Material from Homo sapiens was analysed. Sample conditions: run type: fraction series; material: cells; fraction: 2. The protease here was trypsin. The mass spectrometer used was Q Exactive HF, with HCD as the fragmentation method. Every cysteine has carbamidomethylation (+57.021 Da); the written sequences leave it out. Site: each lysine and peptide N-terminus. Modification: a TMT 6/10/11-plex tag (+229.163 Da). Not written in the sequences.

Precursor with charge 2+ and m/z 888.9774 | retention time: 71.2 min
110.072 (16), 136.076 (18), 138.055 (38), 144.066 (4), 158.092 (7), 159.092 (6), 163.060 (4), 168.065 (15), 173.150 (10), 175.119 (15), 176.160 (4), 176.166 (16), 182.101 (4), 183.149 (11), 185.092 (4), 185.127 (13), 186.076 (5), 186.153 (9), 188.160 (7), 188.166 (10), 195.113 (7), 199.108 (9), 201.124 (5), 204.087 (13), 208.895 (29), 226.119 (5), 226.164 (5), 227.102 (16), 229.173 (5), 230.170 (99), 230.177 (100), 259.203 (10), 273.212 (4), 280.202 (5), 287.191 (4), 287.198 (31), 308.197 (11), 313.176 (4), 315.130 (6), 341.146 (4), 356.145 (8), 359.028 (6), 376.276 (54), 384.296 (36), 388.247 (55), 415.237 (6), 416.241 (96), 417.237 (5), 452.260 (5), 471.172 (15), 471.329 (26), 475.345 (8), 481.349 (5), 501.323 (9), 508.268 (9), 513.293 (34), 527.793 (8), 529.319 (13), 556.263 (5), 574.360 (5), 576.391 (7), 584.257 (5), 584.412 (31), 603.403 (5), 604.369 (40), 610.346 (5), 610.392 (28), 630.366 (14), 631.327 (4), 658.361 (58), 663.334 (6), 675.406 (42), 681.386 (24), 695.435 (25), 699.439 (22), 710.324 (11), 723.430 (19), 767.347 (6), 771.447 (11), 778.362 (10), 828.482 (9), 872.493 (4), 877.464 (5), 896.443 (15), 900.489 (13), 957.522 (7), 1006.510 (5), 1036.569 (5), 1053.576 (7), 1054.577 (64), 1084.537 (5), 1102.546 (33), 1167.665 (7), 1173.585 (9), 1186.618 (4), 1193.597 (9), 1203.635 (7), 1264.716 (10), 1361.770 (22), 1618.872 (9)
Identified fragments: whole tag at 230.170; b1 at 287.191; y1 at 376.276; a3 at 501.323; b3 at 529.319; y3 at 604.369; a4 at 630.366; b4 at 658.361; y4 at 675.406; b5 at 771.447; a6 at 872.493; y6 at 877.464; b6 at 900.489; y7 at 1006.510; b8-H2O at 1084.537; b8 at 1102.546; b9 at 1173.585
Best match: GEIEIESDAPMK
Confidence in the match: secure
Elemental formula: C71[13C]8H131N15[15N]2O26S | Bonds covered: 8 of 11 | Source protein: PHD finger protein 3 (PHF3, Q92576) | Taxon: Homo sapiens